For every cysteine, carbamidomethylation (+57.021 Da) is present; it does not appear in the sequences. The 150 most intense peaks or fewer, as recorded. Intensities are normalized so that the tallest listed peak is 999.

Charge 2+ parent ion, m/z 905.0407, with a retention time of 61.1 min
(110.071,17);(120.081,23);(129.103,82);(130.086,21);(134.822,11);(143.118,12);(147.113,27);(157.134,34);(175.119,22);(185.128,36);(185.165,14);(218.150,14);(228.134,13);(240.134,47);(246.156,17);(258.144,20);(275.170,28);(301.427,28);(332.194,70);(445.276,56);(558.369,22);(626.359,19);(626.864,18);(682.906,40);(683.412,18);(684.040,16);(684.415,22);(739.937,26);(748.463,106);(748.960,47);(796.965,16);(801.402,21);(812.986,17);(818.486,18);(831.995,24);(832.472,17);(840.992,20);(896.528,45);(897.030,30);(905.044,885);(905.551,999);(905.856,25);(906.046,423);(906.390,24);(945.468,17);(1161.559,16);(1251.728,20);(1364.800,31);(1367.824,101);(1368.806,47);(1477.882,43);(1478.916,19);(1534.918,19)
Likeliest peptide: ALEKPQRPFLAILGGAK (very high, 99%)
Modified residues: none | Formula: C84H141N23O21 | Precursor error: -0.2 ppm | Matched intensity: 89% | Bonds covered: 9 of 16 | Precursor neutral mass: 1808.067 Da | Specificity: one end was not made by the enzyme
Peak labels: {"120.081": "imm F", "129.103": "y1-18", "130.086": "y1-17", "147.113": "y1", "157.134": "a2", "185.128": "b2", "218.150": "y2", "228.134": "internal-LGG", "258.144": "y3-17", "275.170": "y3", "332.194": "y4", "445.276": "y5", "558.369": "y6", "626.359": "b11^2", "626.864": "b11^2 13C", "682.906": "b12^2", "683.412": "b12^2 13C", "684.415": "y13^2", "739.937": "y14-17^2", "748.463": "y14^2", "748.960": "y14^2 13C", "812.986": "y15^2", "831.995": "b16^2", "896.528": "prec-17^2", "897.030": "prec-17^2 13C", "905.044": "prec^2", "905.551": "prec^2 13C", "906.046": "prec^2 13C2", "1251.728": "b11", "1364.800": "b12", "1367.824": "y13", "1477.882": "b13", "1534.918": "b14"}

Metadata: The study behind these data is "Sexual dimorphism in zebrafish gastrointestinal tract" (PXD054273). Biological source: Danio rerio. The proteins underwent trypsin digestion. Spectra from Q Exactive HF, fragmentation method HCD.